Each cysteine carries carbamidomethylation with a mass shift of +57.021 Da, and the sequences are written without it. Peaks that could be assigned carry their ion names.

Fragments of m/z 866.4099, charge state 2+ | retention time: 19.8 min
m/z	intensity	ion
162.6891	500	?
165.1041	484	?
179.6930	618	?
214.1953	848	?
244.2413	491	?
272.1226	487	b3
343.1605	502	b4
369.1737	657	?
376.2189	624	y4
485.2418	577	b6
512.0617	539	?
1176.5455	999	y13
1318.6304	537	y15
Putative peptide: AAEAAAAGADAGSNVEASAK
Posterior probability: 90%
Molecular formula: C69H114N22O30; Calculated monoisotopic mass: 1730.8071 Da; Explained intensity: 47%; Bonds covered: 6 of 19; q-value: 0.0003; From protein: methionine--tRNA ligase (ASPBRDRAFT_54118, A0A1L9UQX2); Position in protein: 609-628; Species: Aspergillus brasiliensis; Observed mass: 1730.805 Da

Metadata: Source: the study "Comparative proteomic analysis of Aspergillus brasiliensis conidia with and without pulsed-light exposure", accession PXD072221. This sample is of Aspergillus brasiliensis CBS 101740 origin. Sample details: strain: CBS 101740; material: conidia; treatment: pulsed light; dose: 1.24 J/cm2. Protease used: trypsin. For these measurements the instrument was Q Exactive HF.